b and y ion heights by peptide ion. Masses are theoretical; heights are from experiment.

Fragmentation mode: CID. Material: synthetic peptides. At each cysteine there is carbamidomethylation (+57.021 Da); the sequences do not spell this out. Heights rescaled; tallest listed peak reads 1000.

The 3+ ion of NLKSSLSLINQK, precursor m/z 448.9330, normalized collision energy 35
228.134|90 [b(2)]
251.653|110 [y(4)²⁺]
275.171|20 [y(2)]
308.195|340 [y(5)²⁺]
322.192|80 [b(6)²⁺]
351.711|480 [y(6)²⁺]
356.229|90 [b(3)]
365.708|180 [b(7)²⁺]
389.214|460 [y(3)]
408.253|110 [y(7)²⁺]
422.250|390 [b(8)²⁺]
478.792|220 [b(9)²⁺]
495.285|20 [y(9)²⁺]
502.298|1000 [y(4)]
530.293|60 [b(5)]
535.814|60 [b(10)²⁺]
559.332|180 [y(10)²⁺]
599.843|40 [b(11)²⁺]
615.382|240 [y(5)]
643.377|260 [b(6)]
702.414|190 [y(6)]
730.409|220 [b(7)]
843.493|150 [b(8)]

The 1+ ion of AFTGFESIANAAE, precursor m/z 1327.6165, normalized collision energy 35
588.299|20 [y(6)]
653.293|90 [b(6)]
675.331|40 [y(7)]
740.325|30 [b(7)]
804.373|20 [y(8)]
853.409|150 [b(8)]
924.446|110 [b(9)]
951.442|20 [y(9)]
1008.463|30 [y(10)]
1038.489|140 [b(10)]
1109.511|1000 [y(11)]
1180.563|740 [b(12)]

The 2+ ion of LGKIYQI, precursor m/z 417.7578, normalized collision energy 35
132.102|200 [y(1)]
171.113|60 [b(2)]
260.160|110 [y(2)]
288.181|20 [b(5)²⁺]
299.208|90 [b(3)]
352.211|950 [b(6)²⁺]
361.216|60 [y(6)²⁺]
412.292|100 [b(4)]
423.224|20 [y(3)]
536.308|60 [y(4)]
575.355|250 [b(5)]
664.403|120 [y(5)]
703.414|1000 [b(6)]
721.424|230 [y(6)]

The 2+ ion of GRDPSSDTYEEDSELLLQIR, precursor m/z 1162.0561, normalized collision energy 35
329.157|50 [b(3)]
416.262|30 [y(3)]
513.242|20 [b(5)]
529.346|40 [y(4)]
600.274|20 [b(6)]
619.252|10 [b(11)²⁺]
642.430|50 [y(5)]
715.301|490 [b(7)]
720.281|20 [b(13)²⁺]
755.514|180 [y(6)]
816.348|20 [b(8)]
841.345|10 [b(15)²⁺]
884.556|30 [y(7)]
897.887|10 [b(16)²⁺]
949.455|20 [y(16)²⁺]
954.429|50 [b(17)²⁺]
971.588|1000 [y(8)]
979.412|30 [b(9)]
997.981|50 [y(17)²⁺]
1018.458|20 [b(18)²⁺]
1055.495|20 [y(18)²⁺]
1075.000|10 [b(19)²⁺]
1086.615|180 [y(9)]
1108.454|140 [b(10)]
1133.545|20 [y(19)²⁺]
1215.658|130 [y(10)]
1237.497|90 [b(11)]
1344.701|50 [y(11)]
1352.524|670 [b(12)]
1439.556|20 [b(13)]
1507.764|70 [y(12)]
1568.598|110 [b(14)]
1608.812|600 [y(13)]
1681.682|30 [b(15)]
1723.839|40 [y(14)]
1794.766|40 [b(16)]
1810.870|20 [y(15)]
1907.850|30 [b(17)]
1994.955|370 [y(17)]

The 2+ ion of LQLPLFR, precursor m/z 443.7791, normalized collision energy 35
242.150|590 [b(2)]
323.208|20 [y(5)²⁺]
355.234|380 [b(3)]
387.237|30 [y(6)²⁺]
435.271|190 [y(3)]
532.324|690 [y(4)]
645.408|1000 [y(5)]
712.439|10 [b(6)]
773.467|10 [y(6)]

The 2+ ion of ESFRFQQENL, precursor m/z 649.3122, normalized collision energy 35
246.145|90 [y(2)]
334.164|30 [b(5)²⁺]
375.187|60 [y(3)]
398.193|10 [b(6)²⁺]
462.222|30 [b(7)²⁺]
467.741|50 [y(7)²⁺]
503.246|230 [y(4)]
520.251|150 [b(4)]
526.743|130 [b(8)²⁺]
541.275|40 [y(8)²⁺]
583.765|1000 [b(9)²⁺]
584.791|230 [y(9)²⁺]
631.305|680 [y(5)]
667.320|80 [b(5)]
778.373|160 [y(6)]
795.378|300 [b(6)]
923.437|240 [b(7)]
934.474|40 [y(7)]
1052.480|230 [b(8)]
1081.542|30 [y(8)]
1168.575|60 [y(9)]

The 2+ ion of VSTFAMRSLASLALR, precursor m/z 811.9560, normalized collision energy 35
288.155|80 [b(3)]
359.240|80 [y(3)]
372.242|60 [y(7)²⁺]
397.205|20 [b(7)²⁺]
435.224|20 [b(4)]
440.721|60 [b(8)²⁺]
472.324|140 [y(4)]
493.809|40 [y(9)²⁺]
506.261|20 [b(5)]
532.781|40 [b(10)²⁺]
559.356|200 [y(5)]
576.298|40 [b(11)²⁺]
594.848|100 [y(11)²⁺]
630.393|260 [y(6)]
632.840|100 [b(12)²⁺]
637.301|60 [b(6)]
668.382|180 [y(12)²⁺]
718.906|140 [y(13)²⁺]
724.900|80 [b(14)²⁺]
743.477|220 [y(7)]
762.422|120 [y(14)²⁺]
793.403|1000 [b(7)]
830.509|560 [y(8)]
880.435|60 [b(8)]
986.611|40 [y(9)]
993.519|120 [b(9)]
1064.556|220 [b(10)]
1117.651|20 [y(10)]
1151.588|120 [b(11)]
1188.688|20 [y(11)]
1264.672|180 [b(12)]
1335.709|280 [b(13)]
1448.793|460 [b(14)]

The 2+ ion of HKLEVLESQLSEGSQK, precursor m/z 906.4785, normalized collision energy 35
266.161|105 [b(2)]
275.171|53 [y(2)]
362.203|211 [y(3)]
379.245|158 [b(3)]
419.225|316 [y(4)]
508.288|158 [b(4)]
532.790|53 [b(9)²⁺]
548.267|368 [y(5)]
589.332|211 [b(10)²⁺]
603.304|211 [y(11)²⁺]
607.356|474 [b(5)]
632.848|263 [b(11)²⁺]
635.299|526 [y(6)]
717.360|368 [y(13)²⁺]
720.440|631 [b(6)]
725.880|211 [b(13)²⁺]
748.384|684 [y(7)]
769.396|158 [b(14)²⁺]
773.902|316 [y(14)²⁺]
833.426|1000 [b(15)²⁺]
849.483|790 [b(7)]
876.442|684 [y(8)]
936.515|211 [b(8)]
963.474|947 [y(9)]
1064.573|579 [b(9)]
1092.517|947 [y(10)]
1177.658|684 [b(10)]
1205.601|947 [y(11)]
1264.690|263 [b(11)]
1304.669|579 [y(12)]
1393.732|368 [b(12)]
1433.712|684 [y(13)]
1450.754|53 [b(13)]
1537.786|105 [b(14)]
1546.796|631 [y(14)]
1665.844|53 [b(15)]